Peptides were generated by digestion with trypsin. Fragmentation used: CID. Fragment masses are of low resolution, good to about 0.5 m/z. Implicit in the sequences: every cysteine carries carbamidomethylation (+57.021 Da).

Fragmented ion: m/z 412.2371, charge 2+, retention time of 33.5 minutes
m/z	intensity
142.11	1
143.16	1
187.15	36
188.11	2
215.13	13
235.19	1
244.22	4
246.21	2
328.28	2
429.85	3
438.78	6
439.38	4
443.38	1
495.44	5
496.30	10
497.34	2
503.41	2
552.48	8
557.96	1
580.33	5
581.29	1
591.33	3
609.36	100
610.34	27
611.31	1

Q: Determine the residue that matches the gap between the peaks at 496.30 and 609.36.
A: Measured gap 113.06 versus residue mass 113.08: a match to leucine or isoleucine (L/I).

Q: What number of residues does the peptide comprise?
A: It has 7 residues.

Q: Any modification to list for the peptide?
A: No reportable modification.

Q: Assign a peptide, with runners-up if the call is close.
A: TILDHPK (confidence 98%)

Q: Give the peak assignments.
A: 244.22 is y2, 496.30 is y4, 609.36 is y5, 215.13 is b2, 580.33 is b5, 591.33 is y5-H2O, 187.15 is a2, 497.34 is y4+i, 581.29 is b5+i, 610.34 is y5+i

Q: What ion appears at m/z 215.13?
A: The ion observed at m/z 215.13 is b2. It represents the first 2 residues (TI), charge 1+.

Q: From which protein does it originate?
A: Pyruvate carboxylase subunit A (AZI86_06345, A0A150WQ91, Bdellovibrio bacteriovorus), residues 426 to 432; the same sequence is also encoded elsewhere (other genes: 2).

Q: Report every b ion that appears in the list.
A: b2 and b5.

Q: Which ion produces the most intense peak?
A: m/z: 609.36 | Ion: y5 | Description: the last 5 residues (LDHPK), charge 1+